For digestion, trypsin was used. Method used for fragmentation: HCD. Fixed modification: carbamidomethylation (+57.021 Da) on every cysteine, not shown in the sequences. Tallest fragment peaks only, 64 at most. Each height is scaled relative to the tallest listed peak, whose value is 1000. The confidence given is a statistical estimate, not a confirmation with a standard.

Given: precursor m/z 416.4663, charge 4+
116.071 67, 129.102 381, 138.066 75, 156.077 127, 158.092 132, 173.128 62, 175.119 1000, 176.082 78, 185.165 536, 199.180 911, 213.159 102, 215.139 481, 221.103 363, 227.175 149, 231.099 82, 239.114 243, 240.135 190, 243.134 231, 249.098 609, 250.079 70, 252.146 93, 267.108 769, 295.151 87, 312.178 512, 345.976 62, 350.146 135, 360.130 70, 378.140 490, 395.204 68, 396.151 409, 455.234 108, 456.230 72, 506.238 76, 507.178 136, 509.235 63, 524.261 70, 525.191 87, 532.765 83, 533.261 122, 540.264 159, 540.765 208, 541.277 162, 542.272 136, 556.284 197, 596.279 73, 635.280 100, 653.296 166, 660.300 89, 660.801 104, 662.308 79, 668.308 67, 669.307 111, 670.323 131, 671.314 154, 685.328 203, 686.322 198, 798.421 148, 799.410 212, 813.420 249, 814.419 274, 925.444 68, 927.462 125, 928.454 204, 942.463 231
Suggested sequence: ILLEEHEKETQ(deam)HR - high
Modified residues: deamidation on Q11
Calculated monoisotopic mass: 1661.8373 Da
Error: -0.7 ppm
Matched intensity: 37%
Cleavages seen: 9 of 12
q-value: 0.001
Precursor neutral mass: 1661.836 Da
Annotation: [(175.12, "y1+"), (312.18, "y2+"), (542.27, "y4+"), (671.31, "y5+"), (799.41, "y6+"), (928.45, "y7+"), (533.26, "y8++"), (662.31, "y10++"), (227.18, "b2+"), (158.09, "y1-NH3+"), (295.15, "y2-NH3+"), (524.26, "y4-H2O+"), (653.30, "y5-H2O+"), (199.18, "a2+"), (378.14, "EEH-H2O internal"), (395.20, "HEK internal"), (396.15, "EEH internal"), (509.24, "LEEH internal")]